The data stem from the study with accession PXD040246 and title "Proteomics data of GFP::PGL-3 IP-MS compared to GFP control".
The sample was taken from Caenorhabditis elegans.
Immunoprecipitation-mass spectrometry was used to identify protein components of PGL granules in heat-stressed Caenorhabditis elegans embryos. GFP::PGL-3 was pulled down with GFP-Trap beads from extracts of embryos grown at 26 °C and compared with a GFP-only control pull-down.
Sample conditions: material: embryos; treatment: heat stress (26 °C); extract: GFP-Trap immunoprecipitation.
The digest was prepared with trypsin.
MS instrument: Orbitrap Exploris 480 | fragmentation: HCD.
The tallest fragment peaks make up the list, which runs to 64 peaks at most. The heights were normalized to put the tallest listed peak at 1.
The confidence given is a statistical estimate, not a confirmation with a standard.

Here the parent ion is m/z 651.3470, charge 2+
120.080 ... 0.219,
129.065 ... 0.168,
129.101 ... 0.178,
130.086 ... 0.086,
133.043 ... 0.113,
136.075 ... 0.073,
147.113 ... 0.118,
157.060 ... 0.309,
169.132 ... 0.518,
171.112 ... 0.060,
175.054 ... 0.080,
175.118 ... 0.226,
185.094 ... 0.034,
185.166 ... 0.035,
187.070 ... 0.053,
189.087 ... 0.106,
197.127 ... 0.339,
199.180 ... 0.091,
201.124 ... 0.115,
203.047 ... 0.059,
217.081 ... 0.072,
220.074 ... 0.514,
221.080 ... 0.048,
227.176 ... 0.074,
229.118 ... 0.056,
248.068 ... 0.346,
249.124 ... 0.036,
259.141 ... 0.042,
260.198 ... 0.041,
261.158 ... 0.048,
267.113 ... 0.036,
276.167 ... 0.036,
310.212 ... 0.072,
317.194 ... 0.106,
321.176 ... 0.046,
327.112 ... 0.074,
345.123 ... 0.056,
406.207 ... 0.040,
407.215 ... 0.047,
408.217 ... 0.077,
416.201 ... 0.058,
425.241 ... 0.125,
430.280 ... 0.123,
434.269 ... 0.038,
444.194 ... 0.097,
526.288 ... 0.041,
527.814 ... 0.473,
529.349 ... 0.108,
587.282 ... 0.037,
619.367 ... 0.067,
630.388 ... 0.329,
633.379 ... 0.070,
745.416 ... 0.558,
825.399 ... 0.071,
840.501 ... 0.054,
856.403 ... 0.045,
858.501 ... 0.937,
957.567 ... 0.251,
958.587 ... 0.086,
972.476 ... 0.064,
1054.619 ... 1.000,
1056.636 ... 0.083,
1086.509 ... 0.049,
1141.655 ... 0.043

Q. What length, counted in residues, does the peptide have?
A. Length: 12 residues.

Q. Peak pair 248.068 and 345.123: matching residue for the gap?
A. The gap amounts to 97.055; the matching residue is proline (P) at residue mass 97.053.

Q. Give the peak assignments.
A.
y1: 175.118
y3: 317.194
y4: 430.280
y5: 529.349
y6: 630.388
y7: 745.416
y8: 858.501
y9: 957.567
y10: 1054.619
y10 2+: 527.814
y11: 1141.655
b2: 248.068
b3: 345.123
b4: 444.194
y8-H2O: 840.501
b3-H2O: 327.112
a1: 133.043
a2: 220.074
internal-PV-CO: 169.132
internal-DT-CO: 189.087
internal-PV: 197.127
internal-TV: 201.124
internal-DT: 217.081
internal-LD: 229.118
internal-PVL: 310.212
internal-PVLDT: 526.288

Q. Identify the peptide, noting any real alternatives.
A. C[+57.0215]SPVLDTVIAAR (secure, 99%)

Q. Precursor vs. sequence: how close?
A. The computed m/z is 651.3477; the error is therefore -1.1 ppm.

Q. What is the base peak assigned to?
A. The ion at m/z 1054.619 is y10, corresponding to the last 10 residues (PVLDTVIAAR), charge 1+.